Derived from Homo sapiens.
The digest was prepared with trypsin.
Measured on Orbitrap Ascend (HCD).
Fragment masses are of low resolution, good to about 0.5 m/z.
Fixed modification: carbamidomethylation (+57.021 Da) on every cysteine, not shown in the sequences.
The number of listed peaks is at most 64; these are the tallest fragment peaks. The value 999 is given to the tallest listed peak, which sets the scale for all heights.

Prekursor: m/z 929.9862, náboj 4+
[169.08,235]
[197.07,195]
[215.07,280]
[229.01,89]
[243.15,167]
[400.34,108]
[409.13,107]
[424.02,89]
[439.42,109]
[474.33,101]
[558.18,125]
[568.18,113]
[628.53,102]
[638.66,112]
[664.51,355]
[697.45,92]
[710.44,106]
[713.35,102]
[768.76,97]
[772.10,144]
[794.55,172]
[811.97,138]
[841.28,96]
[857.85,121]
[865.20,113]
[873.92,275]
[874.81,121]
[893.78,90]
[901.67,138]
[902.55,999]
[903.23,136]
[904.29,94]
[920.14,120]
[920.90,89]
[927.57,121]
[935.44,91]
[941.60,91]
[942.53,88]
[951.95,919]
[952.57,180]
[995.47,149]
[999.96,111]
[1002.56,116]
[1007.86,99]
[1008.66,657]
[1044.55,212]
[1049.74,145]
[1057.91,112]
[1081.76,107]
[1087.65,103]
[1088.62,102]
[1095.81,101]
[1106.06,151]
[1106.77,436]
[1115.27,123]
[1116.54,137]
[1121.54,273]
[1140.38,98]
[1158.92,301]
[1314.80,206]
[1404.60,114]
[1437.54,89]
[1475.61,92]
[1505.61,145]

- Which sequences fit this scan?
  ELLTEFGYK(+8)GEETPVIVGSALCALEGR(+10)DPELGLK(+8) - very strong

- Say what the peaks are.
  - 664.51: y6
- 1002.56: y9
- 1475.61: y13
- 902.55: y17++
- 951.95: y18++
- 1008.66: y19++
- 1106.77: y21++
- 772.10: y22+++
- 1314.80: y25++
- 1158.92: y32+++
- 243.15: b2
- 638.66: b11++
- 1404.60: b12
- 1505.61: b13
- 927.57: y8-H2O
- 935.44: b8-H2O
- 215.07: a2
- 1121.54: b21++ or y31+++